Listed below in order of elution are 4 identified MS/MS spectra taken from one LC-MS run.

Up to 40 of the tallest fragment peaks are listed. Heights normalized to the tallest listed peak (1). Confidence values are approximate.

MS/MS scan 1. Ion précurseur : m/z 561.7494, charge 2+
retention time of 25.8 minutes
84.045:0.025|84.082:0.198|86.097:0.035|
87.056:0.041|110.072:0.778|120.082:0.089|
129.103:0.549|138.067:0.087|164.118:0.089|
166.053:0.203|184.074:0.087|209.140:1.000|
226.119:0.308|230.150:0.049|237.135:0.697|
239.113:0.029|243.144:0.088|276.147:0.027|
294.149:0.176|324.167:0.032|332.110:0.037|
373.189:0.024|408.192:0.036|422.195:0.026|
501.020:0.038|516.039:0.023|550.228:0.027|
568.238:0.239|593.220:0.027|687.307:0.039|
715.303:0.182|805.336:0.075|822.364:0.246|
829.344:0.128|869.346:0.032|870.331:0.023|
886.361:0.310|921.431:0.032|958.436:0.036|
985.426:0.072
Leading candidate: HVSEDFNKM(ox) (near certain, 99%)
Share of listed intensity explained: 76%
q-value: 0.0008
Species: Homo sapiens
Residues whose order the peaks leave open: E4-D5
Ions assigned: 209.140 a2, 110.072 imm(H), 237.135 b2, 886.361 y7, 822.364 y7-CH4SO, 568.238 b5, 166.053 y1, 84.082 imm(K-NH3), 715.303 b6, 294.149 y2, 829.344 b7, 120.082 imm(F), 243.144 internal-NK, 985.426 y8, 230.150 y2-CH4SO, 87.056 imm(N), 687.307 a6, 332.110 internal-SED, 408.192 y3, 921.431 y8-CH4SO, 324.167 b3, 869.346 y7-NH3, 550.228 b5-H2O, 84.045 imm(E-H2O)

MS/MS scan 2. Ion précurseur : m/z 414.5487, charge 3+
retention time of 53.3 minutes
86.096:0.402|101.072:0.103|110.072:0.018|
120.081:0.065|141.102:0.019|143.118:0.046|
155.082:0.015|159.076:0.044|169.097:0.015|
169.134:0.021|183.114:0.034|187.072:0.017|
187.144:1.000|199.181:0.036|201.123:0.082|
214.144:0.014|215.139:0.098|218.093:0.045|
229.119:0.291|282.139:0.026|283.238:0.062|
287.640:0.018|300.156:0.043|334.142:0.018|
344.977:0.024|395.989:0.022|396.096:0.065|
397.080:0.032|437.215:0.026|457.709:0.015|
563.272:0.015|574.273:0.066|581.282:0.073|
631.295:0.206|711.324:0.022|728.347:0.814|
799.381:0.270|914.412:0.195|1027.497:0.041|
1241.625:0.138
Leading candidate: TIIDAPGHRDF (near certain, 99%)
Share of listed intensity explained: 86%
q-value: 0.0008
Residues whose order the peaks leave open: T1-I2, R9-F11
Ions assigned: 187.144 a2, 728.347 y6, 86.096 imm(L/I), 229.119 internal-ID, 799.381 y7, 631.295 y5, 914.412 y8, 1241.625 p, 215.139 b2, 201.123 internal-ID-CO, 574.273 y4, 120.081 imm(F), 159.076 internal-DA-CO, 300.156 internal-IDA, 1027.497 y9, 437.215 y3, 711.324 y6-NH3, 141.102 internal-AP-CO, 287.640 y4++, 110.072 imm(H), 187.072 internal-DA, 155.082 internal-PG, 169.097 internal-AP, 563.272 internal-PGHRD, 457.709 y8++

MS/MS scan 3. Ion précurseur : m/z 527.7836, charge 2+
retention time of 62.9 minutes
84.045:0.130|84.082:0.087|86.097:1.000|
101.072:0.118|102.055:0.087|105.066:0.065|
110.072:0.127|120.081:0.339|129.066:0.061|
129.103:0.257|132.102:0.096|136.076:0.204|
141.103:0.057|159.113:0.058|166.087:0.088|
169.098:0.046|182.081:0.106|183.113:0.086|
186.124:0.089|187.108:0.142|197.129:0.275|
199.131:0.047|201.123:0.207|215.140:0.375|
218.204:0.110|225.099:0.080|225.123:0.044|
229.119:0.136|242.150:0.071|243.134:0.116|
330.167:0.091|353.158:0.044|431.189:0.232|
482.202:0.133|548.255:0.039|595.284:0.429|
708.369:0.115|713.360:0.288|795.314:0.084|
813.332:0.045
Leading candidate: SHQELISQL (very likely, 95%)
Share of listed intensity explained: 43%
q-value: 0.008
Species: Homo sapiens
Residues whose order the peaks leave open: S1-H2, S7-Q8
Ions assigned: 86.097 imm(L/I), 595.284 b5, 482.202 b4, 84.045 imm(E-H2O), 110.072 imm(H), 101.072 imm(Q), 243.134 y2-NH3, 708.369 b6, 132.102 y1, 330.167 y3-NH3, 102.055 imm(E), 225.099 b2, 242.150 y2-H2O, 353.158 b3

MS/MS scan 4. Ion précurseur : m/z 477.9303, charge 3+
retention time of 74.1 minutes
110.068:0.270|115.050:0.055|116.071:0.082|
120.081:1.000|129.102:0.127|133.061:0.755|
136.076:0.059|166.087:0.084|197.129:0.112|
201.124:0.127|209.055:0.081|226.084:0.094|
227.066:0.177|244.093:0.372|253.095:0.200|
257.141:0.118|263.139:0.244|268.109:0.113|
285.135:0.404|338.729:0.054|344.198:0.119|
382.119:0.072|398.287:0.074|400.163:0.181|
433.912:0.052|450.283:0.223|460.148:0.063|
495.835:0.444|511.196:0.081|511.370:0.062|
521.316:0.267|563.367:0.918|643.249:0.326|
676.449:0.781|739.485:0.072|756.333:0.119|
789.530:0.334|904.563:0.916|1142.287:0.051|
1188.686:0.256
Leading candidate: DQFHDILIRKF (near certain, 99%)
Share of listed intensity explained: 71%
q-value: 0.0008
Species: Homo sapiens
Residues whose order the peaks leave open: D1-Q2, R9-K10
Ions assigned: 120.081 imm(F), 563.367 y4, 904.563 y7, 676.449 y5, 285.135 internal-FH, 244.093 b2, 789.530 y6, 643.249 b5, 521.316 y8++, 1188.686 y9, 450.283 y3, 253.095 internal-HD, 400.163 internal-FHD, 227.066 b2-NH3, 756.333 b6, 257.141 internal-FH-CO, 226.084 b2-H2O, 166.087 y1, 511.196 b4-NH3, 398.287 internal-IRK, 511.370 internal-LIRK, 338.729 y5++

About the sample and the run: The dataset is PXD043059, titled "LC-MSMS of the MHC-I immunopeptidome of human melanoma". The origin of the sample is Homo sapiens. The study maps the MHC class I immunopeptidome of human melanoma to identify tumor antigens for immunotherapy. HLA class I-bound peptides were immunopurified and sequenced by LC-MS/MS, and the peptides were identified against sample-specific databases built from RNA-sequencing. The deposited runs come from several melanoma samples (cell lines or tumor tissues), each injected once or twice, with no treatment groups. Sample details: extract: MHC class I immunoprecipitated peptides. No protease digestion was performed before the peptides were measured. Instrument: orbitrap.